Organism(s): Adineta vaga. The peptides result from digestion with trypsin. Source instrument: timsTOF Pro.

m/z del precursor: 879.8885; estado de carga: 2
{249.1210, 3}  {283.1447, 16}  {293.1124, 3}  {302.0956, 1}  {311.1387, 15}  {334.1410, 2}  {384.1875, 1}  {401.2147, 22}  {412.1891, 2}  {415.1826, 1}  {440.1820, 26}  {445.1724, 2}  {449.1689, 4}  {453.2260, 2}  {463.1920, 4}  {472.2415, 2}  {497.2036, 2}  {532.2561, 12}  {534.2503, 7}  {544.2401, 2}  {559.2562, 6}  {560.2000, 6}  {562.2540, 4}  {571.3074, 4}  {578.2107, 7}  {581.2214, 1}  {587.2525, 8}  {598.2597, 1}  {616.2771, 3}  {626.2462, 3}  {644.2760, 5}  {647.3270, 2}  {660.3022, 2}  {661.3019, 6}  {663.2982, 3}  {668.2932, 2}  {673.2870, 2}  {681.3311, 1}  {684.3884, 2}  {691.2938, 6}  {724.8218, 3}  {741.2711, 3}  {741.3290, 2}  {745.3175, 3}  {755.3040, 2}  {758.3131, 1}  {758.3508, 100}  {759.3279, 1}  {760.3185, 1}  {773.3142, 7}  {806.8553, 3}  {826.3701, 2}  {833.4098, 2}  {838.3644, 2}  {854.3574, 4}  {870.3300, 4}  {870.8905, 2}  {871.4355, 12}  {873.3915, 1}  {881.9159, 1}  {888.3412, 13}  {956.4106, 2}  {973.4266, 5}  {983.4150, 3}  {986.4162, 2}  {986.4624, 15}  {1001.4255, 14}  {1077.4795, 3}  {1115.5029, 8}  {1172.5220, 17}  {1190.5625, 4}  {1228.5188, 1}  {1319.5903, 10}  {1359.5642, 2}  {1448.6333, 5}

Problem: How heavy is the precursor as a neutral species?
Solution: 1757.762 Da = 2 × (m/z − 1.00728).

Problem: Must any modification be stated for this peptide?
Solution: No modification to report.

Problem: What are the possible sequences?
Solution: FYEFGEDIPEMPER
ID confidence: 0.99
Competing matches: -

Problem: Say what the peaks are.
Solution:
283.1447,a2
293.1124,internal-YE
311.1387,b2
334.1410,internal-EFG
384.1875,y3-17
401.2147,y3
412.1891,a3
415.1826,internal-GEDI
440.1820,b3
449.1689,internal-FGED
497.2036,internal-YEFG
532.2561,y4
559.2562,a4
587.2525,b4
616.2771,a5
644.2760,b5
660.3022,y11(2+)
661.3019,y5
724.8218,y12(2+)
741.3290,y6-17
745.3175,a6
755.3040,b6-18
758.3508,y6
773.3142,b6
870.3300,b7-18
870.8905,precursor-18(2+)
871.4355,y7
888.3412,b7
973.4266,a8
983.4150,b8-18
986.4624,y8
1001.4255,b8
1115.5029,y9
1172.5220,y10
1319.5903,y11
1448.6333,y12

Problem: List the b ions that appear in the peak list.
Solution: b2, b3, b4, b5, b6, b7 and b8.

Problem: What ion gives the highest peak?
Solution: m/z 758.3508 is identified as y6, representing the last 6 residues (PEMPER), charge 1+.

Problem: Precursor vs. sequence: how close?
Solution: Calculation gives m/z 879.8876, hence an error of +1.0 ppm.

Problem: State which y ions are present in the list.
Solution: y3, y4, y5, y6, y7, y8, y9, y10, y11 and y12.